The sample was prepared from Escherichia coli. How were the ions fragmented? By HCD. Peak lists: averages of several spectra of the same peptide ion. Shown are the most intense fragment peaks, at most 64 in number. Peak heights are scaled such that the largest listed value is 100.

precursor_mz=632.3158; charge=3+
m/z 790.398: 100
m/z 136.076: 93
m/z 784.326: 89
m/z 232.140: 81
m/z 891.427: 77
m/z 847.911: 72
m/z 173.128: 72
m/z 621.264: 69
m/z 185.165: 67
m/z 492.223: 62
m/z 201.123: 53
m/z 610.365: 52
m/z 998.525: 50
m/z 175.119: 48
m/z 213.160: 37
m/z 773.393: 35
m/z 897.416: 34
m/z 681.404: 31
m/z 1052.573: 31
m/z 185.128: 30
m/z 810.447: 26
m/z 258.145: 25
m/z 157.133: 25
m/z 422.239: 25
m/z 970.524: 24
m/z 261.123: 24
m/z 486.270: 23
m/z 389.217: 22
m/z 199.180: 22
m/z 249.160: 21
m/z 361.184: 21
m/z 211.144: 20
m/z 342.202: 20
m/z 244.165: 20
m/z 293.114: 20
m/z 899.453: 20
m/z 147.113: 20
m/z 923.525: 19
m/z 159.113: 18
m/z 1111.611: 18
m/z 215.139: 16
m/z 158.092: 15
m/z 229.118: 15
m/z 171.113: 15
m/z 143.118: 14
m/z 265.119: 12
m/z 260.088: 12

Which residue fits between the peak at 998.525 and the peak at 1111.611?
Here the gap is 113.086, a match for leucine or isoleucine (L/I) with its residue mass of 113.084.

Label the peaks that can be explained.
imm Y at 136.08, int. AL-CO at 157.13, y1-NH3 at 158.09, a2 at 173.13, y1 at 175.12, int. AL at 185.13, int. VL-CO at 185.17, b2 at 201.12, int. VL at 213.16, y2 at 232.14, int. SDG at 260.09, int. YE-CO at 265.12, int. YE at 293.11, y3 at 361.18, y4 at 492.22, y5 at 621.26, y6 at 784.33, y14++ at 790.40, y15++ at 847.91, y16++ at 891.43, y7 at 897.42, b9 at 899.45, a10 at 970.52, b10 at 998.53, b11 at 1111.61

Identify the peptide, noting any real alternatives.
1. LSDGALREGVLYEMEGR 0.99

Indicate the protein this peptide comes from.
Exopolyphosphatase (ppx, P0AFL6), residues 292 to 308.

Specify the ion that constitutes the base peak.
Assignment for m/z 790.398: y14++, i.e. the last 14 residues (GALREGVLYEMEGR), charge 2+.

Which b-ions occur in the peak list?
b2, b9, b10 and b11.

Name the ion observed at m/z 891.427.
It is y16++ at m/z 891.427: the last 16 residues (SDGALREGVLYEMEGR), charge 2+.